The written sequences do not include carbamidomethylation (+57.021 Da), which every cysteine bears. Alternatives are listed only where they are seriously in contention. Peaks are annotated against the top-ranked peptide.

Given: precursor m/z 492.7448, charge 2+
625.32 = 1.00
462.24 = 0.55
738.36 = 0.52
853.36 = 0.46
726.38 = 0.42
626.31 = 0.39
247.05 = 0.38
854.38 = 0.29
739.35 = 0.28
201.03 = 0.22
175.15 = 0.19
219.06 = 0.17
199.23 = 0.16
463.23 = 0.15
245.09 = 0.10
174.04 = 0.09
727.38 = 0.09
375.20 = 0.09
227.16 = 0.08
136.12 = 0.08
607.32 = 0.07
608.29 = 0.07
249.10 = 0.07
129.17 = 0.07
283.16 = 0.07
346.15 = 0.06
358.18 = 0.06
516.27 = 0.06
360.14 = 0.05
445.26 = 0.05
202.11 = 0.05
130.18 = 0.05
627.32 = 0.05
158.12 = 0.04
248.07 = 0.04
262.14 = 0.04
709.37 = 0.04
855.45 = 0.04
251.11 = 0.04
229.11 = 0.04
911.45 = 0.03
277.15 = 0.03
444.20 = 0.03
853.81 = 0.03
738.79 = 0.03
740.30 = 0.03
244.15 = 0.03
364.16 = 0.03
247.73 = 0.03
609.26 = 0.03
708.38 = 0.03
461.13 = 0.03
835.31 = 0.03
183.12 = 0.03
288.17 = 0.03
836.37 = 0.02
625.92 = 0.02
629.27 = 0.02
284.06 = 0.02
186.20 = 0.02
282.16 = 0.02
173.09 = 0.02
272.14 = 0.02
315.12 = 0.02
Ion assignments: 625.32 [y(5)], 462.24 [y(4)], 738.36 [y(6)], 853.36 [y(7)], 247.05 [b(2)], 175.15 [y(1)], 219.06 [a(2)], 463.23 [y(4) 13C], 245.09 [y(2)-NH3], 375.20 [y(3)], 136.12 [immonium Y], 607.32 [y(5)-H2O], 358.18 [y(3)-NH3], 360.14 [b(3)], 445.26 [y(4)-NH3], 158.12 [y(1)-NH3], 262.14 [y(2)], 229.11 [b(2)-H2O], 444.20 [y(4)-H2O], 244.15 [y(2)-H2O], 835.31 [y(7)-H2O]
Putative peptide: MDIYSLSR, 0.99
Mods: none
Formula: C42H69N11O14S
Matched intensity: 56%
Bond coverage: 7 of 7
From protein: Dihydrolipoamide acetyltransferase component of pyruvate dehydrogenase complex (Tery_1831, Q114I7)
Location: 316-323
Species: Trichodesmium erythraeum
Precursor neutral mass: 983.475 Da
Residues whose order the peaks leave open: none

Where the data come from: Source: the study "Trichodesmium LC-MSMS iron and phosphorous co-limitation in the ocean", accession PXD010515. Organism: Trichodesmium erythraeum IMS101. Sample details: strain: IMS101. The digesting enzyme was trypsin. The spectra were recorded on Orbitrap Fusion. The fragment scans are low resolution (about ±0.5 m/z).